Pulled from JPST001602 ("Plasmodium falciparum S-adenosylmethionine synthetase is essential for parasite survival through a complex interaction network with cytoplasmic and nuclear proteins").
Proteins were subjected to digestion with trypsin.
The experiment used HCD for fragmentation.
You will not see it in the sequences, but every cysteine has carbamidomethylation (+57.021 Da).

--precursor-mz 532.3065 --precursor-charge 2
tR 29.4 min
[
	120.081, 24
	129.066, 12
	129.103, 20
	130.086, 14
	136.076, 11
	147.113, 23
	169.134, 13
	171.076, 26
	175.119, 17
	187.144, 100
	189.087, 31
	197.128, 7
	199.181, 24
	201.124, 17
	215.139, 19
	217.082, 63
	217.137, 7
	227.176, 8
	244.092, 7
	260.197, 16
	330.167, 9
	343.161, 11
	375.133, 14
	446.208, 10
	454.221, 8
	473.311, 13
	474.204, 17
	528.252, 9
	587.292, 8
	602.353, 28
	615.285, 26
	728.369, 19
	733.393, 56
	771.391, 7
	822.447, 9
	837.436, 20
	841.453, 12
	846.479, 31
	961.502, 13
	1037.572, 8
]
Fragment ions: y1-H2O+ = 129.103, y1-NH3+ = 130.086, immonium Y = 136.076, y1+ = 147.113, a2+ = 199.181, b2+ = 227.176, y2+ = 260.197, y7+ = 837.436
Matches:
1) IIYEGDLLK: probable
Monoisotopic mass: 1062.5961 Da; Mass error: +2.2 ppm; Intensity explained: 17%; Backbone bonds with an ion: 3 of 8; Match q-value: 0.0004; Order taken from the database: Y3-L7
Probably co-isolated: TDLMENVIK, 2+, precursor 531.78. Ions: b2+ = 217.082, b3+ = 330.167, y4+ = 473.311, y5+ = 602.353, y6+ = 733.393, y7+ = 846.479, y8+ = 961.502